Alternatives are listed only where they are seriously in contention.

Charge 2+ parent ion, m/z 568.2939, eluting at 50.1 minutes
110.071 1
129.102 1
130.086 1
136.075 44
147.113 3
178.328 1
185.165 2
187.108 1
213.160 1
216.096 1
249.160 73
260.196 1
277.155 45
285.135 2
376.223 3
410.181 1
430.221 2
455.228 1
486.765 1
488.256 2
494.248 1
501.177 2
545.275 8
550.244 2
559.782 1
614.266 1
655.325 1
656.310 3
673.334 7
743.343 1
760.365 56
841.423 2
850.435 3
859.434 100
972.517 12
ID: YLVSQGC(+125.05)IK
Probability: 0.99
Alternative assignments: -
Formula: C51H82N12O15S
Calculated mass: 1134.5743 Da
Error: -1.0 ppm
Explained intensity: 96%
Cleavages seen: 8 of 8
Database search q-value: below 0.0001
Observed mass: 1134.573 Da
Stretches of unproven order: none
Ion assignments: y7 859.434 | a2 249.160 | y6 760.365 | b2 277.155 | imm Y 136.075 | y8 972.517 | y4 545.275 | y5 673.334 | y1 147.113 | b3 376.223 | y5-NH3 656.310 | y7-H2O 841.423 | y7++ 430.221 | int LV-CO 185.165 | int SQGC(+125.05) 501.177 | y3 488.256 | int VS 187.108 | y2 260.196 | y1-NH3 130.086 | precursor-NH3++ 559.782 | int LV 213.160 | y8++ 486.765 | y1-H2O 129.102 | int SQ 216.096 | y6-NH3 743.343

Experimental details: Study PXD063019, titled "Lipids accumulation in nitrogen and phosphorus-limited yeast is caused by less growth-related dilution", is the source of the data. Species in the dataset: Yarrowia lipolytica and Rhodotorula toruloides. Recorded for this sample: strain: IFO0880; material: cells; method: label-free data-dependent acquisition, Orbitrap Fusion Lumos. Proteins were subjected to digestion with trypsin. Acquired with HCD fragmentation.